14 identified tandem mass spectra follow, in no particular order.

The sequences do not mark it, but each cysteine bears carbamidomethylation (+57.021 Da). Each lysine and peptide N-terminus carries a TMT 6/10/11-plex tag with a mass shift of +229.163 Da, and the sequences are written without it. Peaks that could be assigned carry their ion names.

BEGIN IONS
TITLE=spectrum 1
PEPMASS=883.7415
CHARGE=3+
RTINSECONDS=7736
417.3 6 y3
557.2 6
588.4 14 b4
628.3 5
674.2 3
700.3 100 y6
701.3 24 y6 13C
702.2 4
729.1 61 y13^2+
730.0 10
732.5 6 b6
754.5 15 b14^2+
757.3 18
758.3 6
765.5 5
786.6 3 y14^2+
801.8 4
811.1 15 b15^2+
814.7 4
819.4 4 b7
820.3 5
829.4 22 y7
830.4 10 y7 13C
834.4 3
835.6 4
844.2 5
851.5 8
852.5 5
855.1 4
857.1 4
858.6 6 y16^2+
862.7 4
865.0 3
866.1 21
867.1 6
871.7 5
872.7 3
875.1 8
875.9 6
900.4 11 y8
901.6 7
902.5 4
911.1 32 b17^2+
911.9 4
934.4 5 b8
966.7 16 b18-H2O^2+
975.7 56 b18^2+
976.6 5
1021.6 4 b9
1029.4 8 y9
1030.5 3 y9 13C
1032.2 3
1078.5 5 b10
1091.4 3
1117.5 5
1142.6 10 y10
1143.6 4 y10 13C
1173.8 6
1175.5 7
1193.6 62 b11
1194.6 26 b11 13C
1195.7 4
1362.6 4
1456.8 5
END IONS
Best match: ASTVGSSDSGDPGCLEAEPGELER
Match probability: 99%

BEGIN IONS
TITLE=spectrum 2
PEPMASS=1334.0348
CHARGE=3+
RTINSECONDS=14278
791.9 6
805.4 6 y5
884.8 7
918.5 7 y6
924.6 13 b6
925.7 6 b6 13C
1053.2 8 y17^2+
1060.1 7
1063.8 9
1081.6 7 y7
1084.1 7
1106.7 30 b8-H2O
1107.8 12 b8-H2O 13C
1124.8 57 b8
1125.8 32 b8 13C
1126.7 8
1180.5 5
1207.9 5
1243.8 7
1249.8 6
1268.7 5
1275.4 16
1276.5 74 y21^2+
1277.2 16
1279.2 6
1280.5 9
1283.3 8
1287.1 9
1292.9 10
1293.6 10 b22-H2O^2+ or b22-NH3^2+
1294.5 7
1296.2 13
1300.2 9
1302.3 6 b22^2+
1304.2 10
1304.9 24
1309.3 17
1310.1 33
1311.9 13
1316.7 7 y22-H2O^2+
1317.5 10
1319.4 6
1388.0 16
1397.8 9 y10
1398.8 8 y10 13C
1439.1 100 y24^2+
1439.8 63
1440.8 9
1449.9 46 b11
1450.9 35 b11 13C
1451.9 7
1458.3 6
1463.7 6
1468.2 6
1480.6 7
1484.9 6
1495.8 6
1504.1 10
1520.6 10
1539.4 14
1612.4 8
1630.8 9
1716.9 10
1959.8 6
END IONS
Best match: LLLQQVSLPEVPGEYSM[Oxidation]SVTGEGCVYLQTSLK
Match probability: 90%

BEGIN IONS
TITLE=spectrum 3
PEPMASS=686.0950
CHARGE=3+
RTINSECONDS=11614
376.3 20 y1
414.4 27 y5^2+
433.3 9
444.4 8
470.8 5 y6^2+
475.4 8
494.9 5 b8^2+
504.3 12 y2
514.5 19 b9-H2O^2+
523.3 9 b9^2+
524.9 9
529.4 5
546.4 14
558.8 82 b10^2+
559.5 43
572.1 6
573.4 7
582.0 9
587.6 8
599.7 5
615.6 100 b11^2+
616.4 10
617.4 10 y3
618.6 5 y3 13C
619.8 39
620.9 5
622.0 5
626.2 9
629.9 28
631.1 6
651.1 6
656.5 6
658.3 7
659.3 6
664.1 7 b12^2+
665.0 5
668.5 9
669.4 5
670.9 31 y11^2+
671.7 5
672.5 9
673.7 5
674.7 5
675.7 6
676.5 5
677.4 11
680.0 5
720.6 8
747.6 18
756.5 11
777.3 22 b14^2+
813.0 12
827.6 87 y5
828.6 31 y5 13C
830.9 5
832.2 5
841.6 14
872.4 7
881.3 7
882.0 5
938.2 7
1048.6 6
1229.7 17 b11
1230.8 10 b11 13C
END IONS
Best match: TVTSVAVTGALPIIQK
Match probability: 90%

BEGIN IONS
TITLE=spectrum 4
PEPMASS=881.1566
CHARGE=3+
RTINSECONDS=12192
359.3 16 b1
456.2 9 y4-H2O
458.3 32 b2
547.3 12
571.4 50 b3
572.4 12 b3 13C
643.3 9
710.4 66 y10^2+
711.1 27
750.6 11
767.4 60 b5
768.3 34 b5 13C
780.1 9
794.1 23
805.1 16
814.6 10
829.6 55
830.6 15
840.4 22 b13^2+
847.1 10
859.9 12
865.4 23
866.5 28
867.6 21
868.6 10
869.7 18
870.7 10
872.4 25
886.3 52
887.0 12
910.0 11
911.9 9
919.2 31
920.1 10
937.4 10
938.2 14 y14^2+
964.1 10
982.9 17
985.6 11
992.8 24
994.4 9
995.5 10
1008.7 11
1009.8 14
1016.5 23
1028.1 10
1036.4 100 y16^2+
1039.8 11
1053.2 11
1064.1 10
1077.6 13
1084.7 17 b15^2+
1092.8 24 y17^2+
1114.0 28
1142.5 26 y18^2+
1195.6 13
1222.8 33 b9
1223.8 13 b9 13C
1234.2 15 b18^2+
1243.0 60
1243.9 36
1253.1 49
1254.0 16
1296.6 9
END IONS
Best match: EVIPVNILDAQEEMKEVAR
Match probability: 99%

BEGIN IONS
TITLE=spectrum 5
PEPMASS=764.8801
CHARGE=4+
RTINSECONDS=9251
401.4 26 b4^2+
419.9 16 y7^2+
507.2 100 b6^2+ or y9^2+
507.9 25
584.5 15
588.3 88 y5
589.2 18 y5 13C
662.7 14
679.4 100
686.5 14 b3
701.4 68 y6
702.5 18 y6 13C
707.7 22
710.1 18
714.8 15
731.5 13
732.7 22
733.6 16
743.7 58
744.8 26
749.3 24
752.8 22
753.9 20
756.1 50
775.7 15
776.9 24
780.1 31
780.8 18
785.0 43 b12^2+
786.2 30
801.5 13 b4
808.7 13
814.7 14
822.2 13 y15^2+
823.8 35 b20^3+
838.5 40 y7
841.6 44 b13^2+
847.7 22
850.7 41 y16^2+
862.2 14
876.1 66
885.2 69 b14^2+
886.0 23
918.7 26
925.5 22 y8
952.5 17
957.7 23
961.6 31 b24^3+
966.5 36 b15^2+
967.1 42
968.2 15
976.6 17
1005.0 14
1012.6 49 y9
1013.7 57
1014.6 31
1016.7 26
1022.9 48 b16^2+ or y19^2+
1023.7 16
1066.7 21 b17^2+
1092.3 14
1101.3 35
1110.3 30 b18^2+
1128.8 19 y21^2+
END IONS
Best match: NWRDPDQTDGPGLSYLSSHIANVER
Match probability: 99%

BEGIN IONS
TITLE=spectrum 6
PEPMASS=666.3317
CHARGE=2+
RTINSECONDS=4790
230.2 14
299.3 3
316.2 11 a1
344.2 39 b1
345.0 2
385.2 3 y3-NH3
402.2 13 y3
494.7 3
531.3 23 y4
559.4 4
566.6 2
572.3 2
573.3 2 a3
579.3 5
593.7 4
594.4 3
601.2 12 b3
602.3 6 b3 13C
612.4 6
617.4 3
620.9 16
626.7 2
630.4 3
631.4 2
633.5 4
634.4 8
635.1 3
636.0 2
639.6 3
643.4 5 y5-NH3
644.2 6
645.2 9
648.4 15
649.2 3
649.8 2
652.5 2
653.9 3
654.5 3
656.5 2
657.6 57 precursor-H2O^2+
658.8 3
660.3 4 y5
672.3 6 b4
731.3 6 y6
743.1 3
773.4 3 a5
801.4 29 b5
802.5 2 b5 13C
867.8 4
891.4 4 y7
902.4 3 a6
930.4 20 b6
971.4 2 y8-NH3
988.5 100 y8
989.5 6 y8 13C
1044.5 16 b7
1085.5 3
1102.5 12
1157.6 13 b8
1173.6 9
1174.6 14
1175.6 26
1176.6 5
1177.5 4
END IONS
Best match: NPCAEENLR
Match probability: 99%

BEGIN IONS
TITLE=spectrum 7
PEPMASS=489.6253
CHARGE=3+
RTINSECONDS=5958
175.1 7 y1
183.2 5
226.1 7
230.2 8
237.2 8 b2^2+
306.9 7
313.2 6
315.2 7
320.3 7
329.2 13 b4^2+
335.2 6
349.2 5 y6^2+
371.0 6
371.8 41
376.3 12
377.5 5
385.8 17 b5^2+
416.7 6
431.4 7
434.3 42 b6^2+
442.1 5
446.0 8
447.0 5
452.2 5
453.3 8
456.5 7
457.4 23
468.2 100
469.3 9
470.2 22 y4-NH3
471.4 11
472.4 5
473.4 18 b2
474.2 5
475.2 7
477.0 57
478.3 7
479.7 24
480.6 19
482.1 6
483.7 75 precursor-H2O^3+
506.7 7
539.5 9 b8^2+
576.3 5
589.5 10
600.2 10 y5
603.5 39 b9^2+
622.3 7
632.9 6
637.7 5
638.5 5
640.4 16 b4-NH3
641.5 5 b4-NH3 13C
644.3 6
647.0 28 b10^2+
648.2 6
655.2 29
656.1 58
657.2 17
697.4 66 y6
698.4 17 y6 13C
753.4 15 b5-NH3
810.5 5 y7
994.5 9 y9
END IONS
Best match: SRPSLPLPQSR
Match probability: 99%

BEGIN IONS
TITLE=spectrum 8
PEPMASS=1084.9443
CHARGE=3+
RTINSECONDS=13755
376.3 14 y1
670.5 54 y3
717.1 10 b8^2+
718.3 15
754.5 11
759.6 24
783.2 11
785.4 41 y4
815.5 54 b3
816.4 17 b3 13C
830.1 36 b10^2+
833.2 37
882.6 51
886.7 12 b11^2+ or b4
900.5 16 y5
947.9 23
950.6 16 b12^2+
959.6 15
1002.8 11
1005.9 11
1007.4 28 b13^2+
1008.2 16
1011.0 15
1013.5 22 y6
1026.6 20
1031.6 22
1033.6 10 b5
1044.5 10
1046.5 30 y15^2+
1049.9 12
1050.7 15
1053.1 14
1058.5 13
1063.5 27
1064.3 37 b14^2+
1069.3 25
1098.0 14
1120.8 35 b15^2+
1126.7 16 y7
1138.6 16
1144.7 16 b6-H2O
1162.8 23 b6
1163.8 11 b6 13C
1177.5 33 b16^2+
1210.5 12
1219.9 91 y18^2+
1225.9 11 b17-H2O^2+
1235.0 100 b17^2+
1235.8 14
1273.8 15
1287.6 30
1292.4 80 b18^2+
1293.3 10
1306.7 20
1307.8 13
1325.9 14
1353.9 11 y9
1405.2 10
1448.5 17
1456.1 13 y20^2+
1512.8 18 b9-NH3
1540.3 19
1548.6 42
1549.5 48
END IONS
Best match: IKDAFERNPELQNLLLDDFFK
Match probability: 99%

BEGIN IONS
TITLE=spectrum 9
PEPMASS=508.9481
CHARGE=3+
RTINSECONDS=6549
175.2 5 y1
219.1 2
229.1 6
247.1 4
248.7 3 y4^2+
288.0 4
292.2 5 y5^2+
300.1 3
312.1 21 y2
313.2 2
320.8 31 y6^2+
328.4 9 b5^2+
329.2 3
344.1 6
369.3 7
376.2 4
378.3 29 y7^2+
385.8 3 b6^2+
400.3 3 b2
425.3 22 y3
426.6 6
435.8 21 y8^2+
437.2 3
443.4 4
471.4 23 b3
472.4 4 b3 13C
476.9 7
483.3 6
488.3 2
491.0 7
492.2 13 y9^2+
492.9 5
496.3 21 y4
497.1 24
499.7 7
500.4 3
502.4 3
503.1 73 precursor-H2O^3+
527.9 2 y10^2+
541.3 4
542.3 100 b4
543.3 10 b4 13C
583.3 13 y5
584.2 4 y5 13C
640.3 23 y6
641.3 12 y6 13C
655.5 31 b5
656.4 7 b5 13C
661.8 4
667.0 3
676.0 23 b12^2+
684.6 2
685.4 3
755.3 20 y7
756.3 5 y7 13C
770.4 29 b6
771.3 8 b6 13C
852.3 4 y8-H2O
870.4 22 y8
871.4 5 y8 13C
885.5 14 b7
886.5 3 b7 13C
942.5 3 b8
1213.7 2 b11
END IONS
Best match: VAAALDDGSALHR
Match probability: 99%

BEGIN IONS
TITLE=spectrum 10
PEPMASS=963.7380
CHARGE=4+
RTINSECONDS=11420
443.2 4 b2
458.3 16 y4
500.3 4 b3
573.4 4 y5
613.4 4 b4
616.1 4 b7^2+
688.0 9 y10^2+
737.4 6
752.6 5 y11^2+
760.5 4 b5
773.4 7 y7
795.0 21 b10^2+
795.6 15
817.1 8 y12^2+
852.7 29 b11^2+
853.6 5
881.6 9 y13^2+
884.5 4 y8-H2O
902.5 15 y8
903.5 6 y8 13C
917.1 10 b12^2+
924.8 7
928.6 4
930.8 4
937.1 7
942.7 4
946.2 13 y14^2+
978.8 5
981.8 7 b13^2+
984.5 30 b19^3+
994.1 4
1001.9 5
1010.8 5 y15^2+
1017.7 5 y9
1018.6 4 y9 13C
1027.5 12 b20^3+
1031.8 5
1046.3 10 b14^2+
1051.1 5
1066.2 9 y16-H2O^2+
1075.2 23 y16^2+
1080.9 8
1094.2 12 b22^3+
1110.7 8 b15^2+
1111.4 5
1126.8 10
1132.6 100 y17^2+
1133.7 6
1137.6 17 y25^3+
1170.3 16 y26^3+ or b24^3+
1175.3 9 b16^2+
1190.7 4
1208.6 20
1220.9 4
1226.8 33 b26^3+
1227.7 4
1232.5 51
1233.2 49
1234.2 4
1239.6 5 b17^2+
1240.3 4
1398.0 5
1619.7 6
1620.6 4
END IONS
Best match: NVGIFLKNEDDEEEEEEKDEAEDLLGR
Match probability: 99%

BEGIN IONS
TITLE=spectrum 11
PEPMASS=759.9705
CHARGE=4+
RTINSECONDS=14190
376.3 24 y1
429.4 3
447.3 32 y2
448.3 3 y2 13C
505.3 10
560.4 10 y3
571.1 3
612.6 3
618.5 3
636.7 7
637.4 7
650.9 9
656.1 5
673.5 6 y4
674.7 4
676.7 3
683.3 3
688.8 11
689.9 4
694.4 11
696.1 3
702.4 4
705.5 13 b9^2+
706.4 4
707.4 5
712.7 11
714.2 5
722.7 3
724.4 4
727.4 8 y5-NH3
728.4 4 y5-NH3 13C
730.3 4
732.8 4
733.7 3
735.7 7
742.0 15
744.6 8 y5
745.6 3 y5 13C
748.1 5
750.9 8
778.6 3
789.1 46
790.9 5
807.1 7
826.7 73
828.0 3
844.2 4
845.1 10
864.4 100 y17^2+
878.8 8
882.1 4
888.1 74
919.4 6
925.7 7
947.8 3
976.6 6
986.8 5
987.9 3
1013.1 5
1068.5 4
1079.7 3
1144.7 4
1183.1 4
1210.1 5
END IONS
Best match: VPEKLDAVVIGSGIGGLASAAILAK
Match probability: 99%

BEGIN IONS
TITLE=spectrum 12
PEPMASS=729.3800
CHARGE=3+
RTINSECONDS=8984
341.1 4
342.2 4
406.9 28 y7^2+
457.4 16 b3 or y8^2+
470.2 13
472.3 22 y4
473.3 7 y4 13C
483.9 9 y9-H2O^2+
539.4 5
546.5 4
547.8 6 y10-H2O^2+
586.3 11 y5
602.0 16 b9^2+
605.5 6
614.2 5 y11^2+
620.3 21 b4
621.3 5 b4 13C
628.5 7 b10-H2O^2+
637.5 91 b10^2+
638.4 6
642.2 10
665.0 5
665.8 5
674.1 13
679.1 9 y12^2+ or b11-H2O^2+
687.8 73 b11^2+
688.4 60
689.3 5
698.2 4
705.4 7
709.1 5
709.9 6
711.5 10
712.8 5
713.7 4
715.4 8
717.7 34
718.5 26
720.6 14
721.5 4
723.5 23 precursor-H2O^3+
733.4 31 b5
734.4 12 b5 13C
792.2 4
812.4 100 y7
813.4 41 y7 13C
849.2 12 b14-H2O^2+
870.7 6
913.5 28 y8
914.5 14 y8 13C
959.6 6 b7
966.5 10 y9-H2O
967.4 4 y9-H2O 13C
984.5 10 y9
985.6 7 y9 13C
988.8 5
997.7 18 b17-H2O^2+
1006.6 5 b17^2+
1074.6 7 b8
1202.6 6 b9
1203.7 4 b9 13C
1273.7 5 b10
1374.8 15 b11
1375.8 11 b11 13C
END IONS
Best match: LGGYLPEDQATPENPTVR
Match probability: 99%

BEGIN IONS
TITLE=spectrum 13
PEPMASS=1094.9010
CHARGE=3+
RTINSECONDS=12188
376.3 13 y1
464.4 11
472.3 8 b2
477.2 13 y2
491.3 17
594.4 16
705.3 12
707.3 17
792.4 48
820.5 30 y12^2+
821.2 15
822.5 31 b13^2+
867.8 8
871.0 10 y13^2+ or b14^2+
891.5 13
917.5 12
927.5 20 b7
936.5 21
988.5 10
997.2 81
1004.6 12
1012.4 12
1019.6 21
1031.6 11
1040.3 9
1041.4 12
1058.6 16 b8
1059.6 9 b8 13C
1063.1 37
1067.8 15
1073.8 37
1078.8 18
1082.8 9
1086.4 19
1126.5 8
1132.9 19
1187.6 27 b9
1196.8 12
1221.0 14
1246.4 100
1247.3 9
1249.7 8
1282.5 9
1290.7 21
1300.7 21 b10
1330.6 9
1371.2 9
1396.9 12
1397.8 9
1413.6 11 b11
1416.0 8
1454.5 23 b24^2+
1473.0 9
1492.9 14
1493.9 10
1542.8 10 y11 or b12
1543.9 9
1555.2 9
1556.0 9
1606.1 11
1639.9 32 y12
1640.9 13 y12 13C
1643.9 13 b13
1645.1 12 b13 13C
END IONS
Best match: NQPGSTLMEILETPATEQQELEHTK
Match probability: 90%
Other possibilities: TYNTINPTDGSVICQVSLAQVSDVDK, 5%

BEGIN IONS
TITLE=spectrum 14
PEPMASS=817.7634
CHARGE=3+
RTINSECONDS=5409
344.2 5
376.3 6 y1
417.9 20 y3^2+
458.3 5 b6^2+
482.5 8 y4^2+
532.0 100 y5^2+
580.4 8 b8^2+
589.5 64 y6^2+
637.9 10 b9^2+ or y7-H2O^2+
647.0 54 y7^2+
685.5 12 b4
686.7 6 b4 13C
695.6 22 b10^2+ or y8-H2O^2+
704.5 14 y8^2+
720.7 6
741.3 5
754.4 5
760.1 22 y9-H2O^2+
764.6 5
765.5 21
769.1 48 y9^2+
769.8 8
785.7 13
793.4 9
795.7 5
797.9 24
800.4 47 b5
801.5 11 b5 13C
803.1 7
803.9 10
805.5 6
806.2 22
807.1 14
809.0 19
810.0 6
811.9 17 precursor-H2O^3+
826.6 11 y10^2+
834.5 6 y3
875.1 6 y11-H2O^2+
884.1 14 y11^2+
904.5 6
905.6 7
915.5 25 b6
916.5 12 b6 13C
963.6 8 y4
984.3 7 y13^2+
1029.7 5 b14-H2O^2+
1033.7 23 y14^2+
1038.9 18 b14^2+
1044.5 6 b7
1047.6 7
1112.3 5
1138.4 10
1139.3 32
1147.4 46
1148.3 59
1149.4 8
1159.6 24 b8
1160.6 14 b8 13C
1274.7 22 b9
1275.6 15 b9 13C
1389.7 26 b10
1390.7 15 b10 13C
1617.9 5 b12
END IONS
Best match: RVAEDDEDDDVETKK
Match probability: 99%

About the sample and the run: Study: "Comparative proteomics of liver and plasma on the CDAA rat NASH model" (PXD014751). The specimen is from Rattus norvegicus. Conditions of this sample: strain: Han Wistar (RjHan:WI); time: 12 weeks on diet; diet: CDAA and CSAA animals mixed in one TMT plex. Digestion protease: trypsin. Instrument: Orbitrap Fusion Lumos (fragmentation by CID). Fragment masses are of low resolution, good to about 0.5 m/z.